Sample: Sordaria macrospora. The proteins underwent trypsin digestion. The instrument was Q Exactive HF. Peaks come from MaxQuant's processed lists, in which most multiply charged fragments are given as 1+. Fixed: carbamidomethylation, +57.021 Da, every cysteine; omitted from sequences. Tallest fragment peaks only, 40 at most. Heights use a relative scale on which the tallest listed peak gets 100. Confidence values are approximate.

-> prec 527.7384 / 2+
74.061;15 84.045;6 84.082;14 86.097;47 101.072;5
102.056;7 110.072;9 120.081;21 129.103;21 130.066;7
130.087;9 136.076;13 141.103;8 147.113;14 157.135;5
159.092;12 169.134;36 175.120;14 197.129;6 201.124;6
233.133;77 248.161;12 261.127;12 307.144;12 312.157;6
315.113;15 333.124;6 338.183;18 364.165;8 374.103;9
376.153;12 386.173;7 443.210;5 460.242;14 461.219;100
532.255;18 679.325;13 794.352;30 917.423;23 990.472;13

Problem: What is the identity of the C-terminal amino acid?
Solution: The residue is lysine (K).

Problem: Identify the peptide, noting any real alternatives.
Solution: M[Oxidation]IDFAPGCK - almost certain, 99%

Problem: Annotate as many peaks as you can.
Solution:
* 84.082 = imm(K-NH3)
* 86.097 = imm(L/I)
* 120.081 = imm(F)
* 129.103 = y1-H2O
* 130.087 = y1-NH3
* 147.113 = y1
* 197.129 = b2-CH4SO
* 233.133 = a2
* 261.127 = b2
* 307.144 = y2
* 312.157 = b3-CH4SO
* 315.113 = int PGC
* 364.165 = y3
* 376.153 = b3
* 443.210 = y4-H2O
* 461.219 = y4
* 532.255 = y5
* 679.325 = y6
* 794.352 = y7

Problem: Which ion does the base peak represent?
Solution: mz=461.219; ion=y4; description=the last 4 residues (PGCK), charge 1+